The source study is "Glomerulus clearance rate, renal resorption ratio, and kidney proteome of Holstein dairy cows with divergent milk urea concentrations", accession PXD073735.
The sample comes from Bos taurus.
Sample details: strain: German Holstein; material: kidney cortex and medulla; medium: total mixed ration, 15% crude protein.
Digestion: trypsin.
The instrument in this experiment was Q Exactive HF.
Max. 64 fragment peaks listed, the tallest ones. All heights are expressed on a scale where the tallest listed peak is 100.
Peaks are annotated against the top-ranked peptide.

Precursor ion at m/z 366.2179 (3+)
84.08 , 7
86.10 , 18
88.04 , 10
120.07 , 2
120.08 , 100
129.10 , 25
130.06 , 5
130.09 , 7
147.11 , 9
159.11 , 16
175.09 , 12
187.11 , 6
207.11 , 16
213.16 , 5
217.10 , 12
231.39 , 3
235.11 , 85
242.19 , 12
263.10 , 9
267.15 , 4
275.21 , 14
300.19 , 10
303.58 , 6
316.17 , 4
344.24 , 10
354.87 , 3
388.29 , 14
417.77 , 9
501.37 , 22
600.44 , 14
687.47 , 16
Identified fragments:
- 84.08: imm K-NH3
- 86.10: imm L/I
- 88.04: a1
- 120.08: imm F
- 129.10: y1-H2O
- 130.09: y1-NH3
- 147.11: y1
- 159.11: internal-SV-CO
- 187.11: internal-SV
- 213.16: internal-VI
- 235.11: a2
- 242.19: internal-LK
- 263.10: b2
- 275.21: y2
- 300.19: internal-SVI
- 344.24: y6++
- 388.29: y3
- 417.77: y7++
- 501.37: y4
- 600.44: y5
- 687.47: y6
Matches: {"DFFSVILKK": "firm"}
Modifications: none
Molecular formula: C54H85N11O13
Calculated mass: 1095.6328 Da
Error: -0.9 ppm
Share of listed intensity explained: 86%
Organism: Bos taurus
Observed mass: 1095.632 Da
Order not shown by the fragments: D1-F2